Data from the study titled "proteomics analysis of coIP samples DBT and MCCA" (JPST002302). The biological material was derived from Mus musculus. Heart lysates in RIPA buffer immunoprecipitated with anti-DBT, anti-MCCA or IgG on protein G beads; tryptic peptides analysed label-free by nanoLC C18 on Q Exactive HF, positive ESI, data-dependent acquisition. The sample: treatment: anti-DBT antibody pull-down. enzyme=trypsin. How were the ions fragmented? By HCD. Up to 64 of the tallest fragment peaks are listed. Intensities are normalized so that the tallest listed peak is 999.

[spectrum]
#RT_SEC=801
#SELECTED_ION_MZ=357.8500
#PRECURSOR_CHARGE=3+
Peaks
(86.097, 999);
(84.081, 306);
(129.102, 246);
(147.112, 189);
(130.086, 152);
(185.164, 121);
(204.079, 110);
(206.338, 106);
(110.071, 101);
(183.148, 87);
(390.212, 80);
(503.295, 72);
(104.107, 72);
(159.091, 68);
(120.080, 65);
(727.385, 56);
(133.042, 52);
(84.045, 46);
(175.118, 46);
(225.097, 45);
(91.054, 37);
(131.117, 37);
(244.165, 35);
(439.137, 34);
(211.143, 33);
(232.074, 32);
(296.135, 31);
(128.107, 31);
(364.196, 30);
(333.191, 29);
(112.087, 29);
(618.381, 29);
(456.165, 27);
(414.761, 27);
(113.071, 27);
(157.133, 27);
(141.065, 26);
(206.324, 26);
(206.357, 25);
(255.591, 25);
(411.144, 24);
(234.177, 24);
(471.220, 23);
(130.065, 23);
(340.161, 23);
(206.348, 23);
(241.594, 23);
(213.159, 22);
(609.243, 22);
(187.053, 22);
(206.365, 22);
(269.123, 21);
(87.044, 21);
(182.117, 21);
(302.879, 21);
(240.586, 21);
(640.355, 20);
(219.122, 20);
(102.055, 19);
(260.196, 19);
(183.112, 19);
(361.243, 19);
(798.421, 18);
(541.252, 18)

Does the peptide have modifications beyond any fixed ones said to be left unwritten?
Yes. To be listed: carbamidomethylation on C2.

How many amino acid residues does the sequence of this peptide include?
Its length is 9 residues.

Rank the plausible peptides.
1) IC(cam)ASHIGWK (0.99)

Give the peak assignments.
immonium K-NH3 = 84.081; immonium L/I = 86.097; immonium H = 110.071; y1-H2O = 129.102; y1-NH3 = 130.086; immonium C(cam) = 133.042; y1 = 147.112; immonium W = 159.091; internal C(cam)A-CO = 204.079; internal SH = 225.097; internal C(cam)A = 232.074; internal ASH = 296.135; y2 = 333.191; y6++ = 364.196; y3 = 390.212; internal C(cam)ASH = 456.165; y8-NH3++ = 471.220; y4 = 503.295; y5 = 640.355; y6 = 727.385; y7 = 798.421

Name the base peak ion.
m/z 86.097 is immonium L/I: the immonium ion of leucine or isoleucine.

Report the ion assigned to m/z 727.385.
The peak at m/z 727.385 is the ion y6, which here means the last 6 residues (SHIGWK), charge 1+.

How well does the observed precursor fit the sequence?
Error -4.6 ppm vs. calculated m/z 357.8517.

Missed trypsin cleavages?
The peptide contains none.